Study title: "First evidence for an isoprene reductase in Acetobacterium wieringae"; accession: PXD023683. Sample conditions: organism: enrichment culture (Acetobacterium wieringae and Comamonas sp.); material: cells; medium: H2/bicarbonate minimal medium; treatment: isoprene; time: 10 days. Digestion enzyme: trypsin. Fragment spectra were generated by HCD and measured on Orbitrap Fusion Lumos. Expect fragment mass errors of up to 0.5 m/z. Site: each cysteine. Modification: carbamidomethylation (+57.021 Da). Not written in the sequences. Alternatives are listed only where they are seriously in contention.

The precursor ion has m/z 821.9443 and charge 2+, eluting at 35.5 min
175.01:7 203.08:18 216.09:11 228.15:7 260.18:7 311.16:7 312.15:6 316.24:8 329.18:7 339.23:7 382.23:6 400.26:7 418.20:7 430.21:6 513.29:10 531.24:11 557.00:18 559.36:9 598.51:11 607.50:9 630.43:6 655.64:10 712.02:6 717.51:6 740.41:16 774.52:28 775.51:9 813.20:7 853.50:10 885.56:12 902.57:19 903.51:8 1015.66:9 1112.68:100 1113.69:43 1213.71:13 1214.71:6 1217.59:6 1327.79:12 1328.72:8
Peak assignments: y2 260.18, y5 559.36, y6 630.43, y7 717.51, y8 774.52, y9 902.57, y10 1015.66, y11 1112.68, y11(2+) 557.00, y12 1213.71, y12(2+) 607.50, y13 1327.79, b2 203.08, b3 316.24, b4 430.21, b5 531.24, y9-NH3 885.56, y12-H2O(2+) 598.51, y13-H2O(2+) 655.64, y14-H2O(2+) 712.02, b5-H2O 513.29, a2 175.01, p-H2O(2+) 813.20, y8 M+1 775.51, y9 M+1 903.51, y11 M+1 1113.69, y12 M+1 1214.71, y13 M+1 1328.72
Possible peptides: {"MALNTPIQGSAADIIK": "99%"}
Modifications: none | Chemical formula: C71H123N19O23S | Intensity explained: 81% | Cleavages seen: 11 of 15 | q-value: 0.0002 | Measured neutral mass: 1641.874 Da | Residues the ladder does not order: M1-A2, A12-I14, I15-K16